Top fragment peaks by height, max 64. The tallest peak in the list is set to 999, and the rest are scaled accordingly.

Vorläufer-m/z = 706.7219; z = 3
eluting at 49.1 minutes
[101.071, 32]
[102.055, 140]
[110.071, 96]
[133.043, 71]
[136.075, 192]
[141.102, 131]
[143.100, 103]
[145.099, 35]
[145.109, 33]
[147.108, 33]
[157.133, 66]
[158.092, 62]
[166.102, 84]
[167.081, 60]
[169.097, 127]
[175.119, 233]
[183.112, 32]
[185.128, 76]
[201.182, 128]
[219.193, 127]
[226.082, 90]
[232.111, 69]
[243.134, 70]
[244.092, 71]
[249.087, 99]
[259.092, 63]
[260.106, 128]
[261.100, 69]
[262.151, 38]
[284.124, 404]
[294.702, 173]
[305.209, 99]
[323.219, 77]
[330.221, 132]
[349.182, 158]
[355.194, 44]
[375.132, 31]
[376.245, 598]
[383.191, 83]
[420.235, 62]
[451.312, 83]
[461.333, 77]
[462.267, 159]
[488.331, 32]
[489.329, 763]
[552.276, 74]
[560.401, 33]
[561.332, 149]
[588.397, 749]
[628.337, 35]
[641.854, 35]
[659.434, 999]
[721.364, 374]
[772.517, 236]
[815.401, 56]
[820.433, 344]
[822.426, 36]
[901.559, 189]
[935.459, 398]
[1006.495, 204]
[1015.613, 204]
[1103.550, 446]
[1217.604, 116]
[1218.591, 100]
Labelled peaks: 175.12 [y1], 262.15 [y2], 349.18 [y3], 462.27 [y4], 561.33 [y5], 721.36 [y6], 820.43 [y7], 935.46 [y8], 1006.50 [y9], 1103.55 [y10], 552.28 [y10++], 1217.60 [y11], 815.40 [y15++], 376.25 [b1], 489.33 [b2], 588.40 [b3], 659.43 [b4], 772.52 [b5], 901.56 [b6], 1015.61 [b7], 158.09 [y1-NH3], 461.33 [a2], 560.40 [a3], 141.10 [int PA-CO], 157.13 [int AI-CO], 169.10 [int PA], 185.13 [int AI], 226.08 [int EN-H2O], 232.11 [int VC(cam)-CO], 243.13 [int IE], 244.09 [int EN], 260.11 [int VC(cam)], 284.12 [int PAD], 375.13 [int DVC(cam)], 383.19 [int PADV], 102.06 [E immonium], 133.04 [C(cam) immonium], 305.21 [tag ion]
First choice: (itraq8)-AIVAIENPADVC(cam)VISSR [99%]
Modifications: an iTRAQ 8-plex tag on the N-terminus and carbamidomethylation on C12; Intensity explained: 81%; Cleavages seen: 16 of 16; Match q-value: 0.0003; Organism: Ctenopharyngodon idella; Precursor neutral mass: 2117.144 Da; Residues whose order the peaks leave open: none

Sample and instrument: The protease used was trypsin. The experiment used Q Exactive as its mass spectrometer.